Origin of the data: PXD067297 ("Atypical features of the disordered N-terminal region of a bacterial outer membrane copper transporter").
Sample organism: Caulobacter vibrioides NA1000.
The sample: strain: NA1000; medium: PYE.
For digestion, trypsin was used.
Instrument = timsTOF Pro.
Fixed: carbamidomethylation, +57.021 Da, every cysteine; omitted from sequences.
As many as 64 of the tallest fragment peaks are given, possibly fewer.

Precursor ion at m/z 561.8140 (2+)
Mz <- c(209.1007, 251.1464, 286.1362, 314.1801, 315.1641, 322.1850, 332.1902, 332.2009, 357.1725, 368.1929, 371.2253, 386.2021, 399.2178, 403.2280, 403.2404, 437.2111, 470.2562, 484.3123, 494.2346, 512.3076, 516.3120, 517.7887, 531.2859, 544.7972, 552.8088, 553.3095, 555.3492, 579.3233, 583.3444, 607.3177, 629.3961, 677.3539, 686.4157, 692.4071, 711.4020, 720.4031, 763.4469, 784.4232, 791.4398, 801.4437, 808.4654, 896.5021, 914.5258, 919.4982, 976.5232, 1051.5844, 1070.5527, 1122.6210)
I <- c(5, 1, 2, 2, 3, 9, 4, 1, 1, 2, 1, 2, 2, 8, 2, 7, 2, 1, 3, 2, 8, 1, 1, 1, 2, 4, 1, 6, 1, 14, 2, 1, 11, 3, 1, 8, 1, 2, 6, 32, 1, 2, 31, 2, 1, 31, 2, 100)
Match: AHIDGLIAQGK
Assignment confidence: high
Modifications: none; Intensity explained: 90%; Organism: Caulobacter vibrioides; Precursor neutral mass: 1121.613 Da; Order taken from the database: none
Fragment annotation: 209.1007 = b_2, 286.1362 = int(IDG), 314.1801 = y_3-H2O, 315.1641 = y_3-NH3, 322.1850 = b_3, 332.1902 = y_3, 386.2021 = y_4-NH3, 403.2280 = y_4, 437.2111 = b_4, 494.2346 = b_5, 516.3120 = y_5, 517.7887 = y_10-NH3²⁺, 552.8088 = p-H2O²⁺, 579.3233 = a_6, 607.3177 = b_6, 629.3961 = y_6, 686.4157 = y_7, 692.4071 = a_7, 720.4031 = b_7, 763.4469 = a_8, 784.4232 = y_8-NH3, 791.4398 = b_8, 801.4437 = y_8, 914.5258 = y_9, 919.4982 = b_9, 976.5232 = b_10, 1051.5844 = y_10, 1122.6210 = p